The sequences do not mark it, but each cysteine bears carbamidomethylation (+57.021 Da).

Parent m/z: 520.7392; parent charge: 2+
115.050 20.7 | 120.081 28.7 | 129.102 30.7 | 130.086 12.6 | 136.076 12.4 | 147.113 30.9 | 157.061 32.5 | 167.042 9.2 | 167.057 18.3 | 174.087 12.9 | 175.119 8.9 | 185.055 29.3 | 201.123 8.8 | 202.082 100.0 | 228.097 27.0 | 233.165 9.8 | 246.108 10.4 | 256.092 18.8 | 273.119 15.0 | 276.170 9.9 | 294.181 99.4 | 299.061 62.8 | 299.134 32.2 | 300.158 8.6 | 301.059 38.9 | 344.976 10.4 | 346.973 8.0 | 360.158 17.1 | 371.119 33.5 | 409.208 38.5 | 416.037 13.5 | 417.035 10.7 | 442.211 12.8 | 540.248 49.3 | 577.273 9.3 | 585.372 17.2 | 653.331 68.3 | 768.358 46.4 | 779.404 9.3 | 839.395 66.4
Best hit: SNADLMDFK - very high, 99%
PTMs: none
Calculated monoisotopic mass: 1039.4644 Da
Error: -0.6 ppm
Explained intensity: 64%
Bond coverage: 7 of 8
Organism: Homo sapiens
Precursor neutral mass: 1039.464 Da
Order not fixed by the main ion series: S1-N2
Fragment ions:
m/z 120.081: F immonium
m/z 129.102: y1-H2O+
m/z 130.086: y1-NH3+
m/z 147.113: y1+
m/z 174.087: a2+
m/z 185.055: b2-NH3+
m/z 202.082: b2+
m/z 256.092: b3-NH3+
m/z 273.119: b3+
m/z 276.170: y2-H2O+
m/z 294.181: y2+
m/z 360.158: DLM internal
m/z 371.119: b4-NH3+
m/z 409.208: y3+
m/z 540.248: y4+
m/z 653.331: y5+
m/z 768.358: y6+
m/z 839.395: y7+

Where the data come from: Material from Homo sapiens was analysed. The fragments were produced by HCD.